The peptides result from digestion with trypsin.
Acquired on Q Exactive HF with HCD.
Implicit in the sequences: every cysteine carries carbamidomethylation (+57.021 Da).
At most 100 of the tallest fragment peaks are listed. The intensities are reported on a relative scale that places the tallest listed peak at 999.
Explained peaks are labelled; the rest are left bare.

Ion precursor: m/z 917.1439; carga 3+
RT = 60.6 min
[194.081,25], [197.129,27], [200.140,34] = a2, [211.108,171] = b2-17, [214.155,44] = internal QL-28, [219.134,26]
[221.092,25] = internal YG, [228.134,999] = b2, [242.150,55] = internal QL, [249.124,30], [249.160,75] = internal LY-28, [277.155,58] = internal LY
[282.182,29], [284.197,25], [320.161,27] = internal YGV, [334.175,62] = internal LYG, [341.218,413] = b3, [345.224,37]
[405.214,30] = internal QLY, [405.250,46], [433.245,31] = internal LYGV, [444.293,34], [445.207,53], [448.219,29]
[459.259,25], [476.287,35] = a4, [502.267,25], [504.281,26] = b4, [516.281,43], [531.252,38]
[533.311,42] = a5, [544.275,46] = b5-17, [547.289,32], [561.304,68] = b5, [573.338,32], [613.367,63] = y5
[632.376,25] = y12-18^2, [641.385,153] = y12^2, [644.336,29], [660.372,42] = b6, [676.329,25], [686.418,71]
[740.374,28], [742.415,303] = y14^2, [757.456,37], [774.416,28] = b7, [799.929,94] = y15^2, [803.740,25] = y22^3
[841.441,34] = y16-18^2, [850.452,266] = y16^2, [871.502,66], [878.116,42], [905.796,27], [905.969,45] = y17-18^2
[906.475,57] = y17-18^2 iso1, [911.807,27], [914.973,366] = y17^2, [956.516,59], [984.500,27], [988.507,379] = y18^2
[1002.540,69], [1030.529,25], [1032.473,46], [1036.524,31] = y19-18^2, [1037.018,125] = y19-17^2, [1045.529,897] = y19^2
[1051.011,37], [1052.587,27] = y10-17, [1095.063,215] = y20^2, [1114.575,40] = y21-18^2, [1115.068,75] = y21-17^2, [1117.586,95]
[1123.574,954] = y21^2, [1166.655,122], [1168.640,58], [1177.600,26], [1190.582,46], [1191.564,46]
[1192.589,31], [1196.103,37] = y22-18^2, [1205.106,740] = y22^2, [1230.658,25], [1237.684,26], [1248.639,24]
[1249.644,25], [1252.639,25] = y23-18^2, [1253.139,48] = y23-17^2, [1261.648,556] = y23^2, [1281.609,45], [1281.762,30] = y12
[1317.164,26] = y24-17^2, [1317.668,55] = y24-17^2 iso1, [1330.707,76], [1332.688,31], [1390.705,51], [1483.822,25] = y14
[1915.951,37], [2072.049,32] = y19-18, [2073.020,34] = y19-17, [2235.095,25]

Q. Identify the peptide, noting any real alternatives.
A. VQLYGVNFETDSDVLSAAARPLLDR
Chance of being right: 99%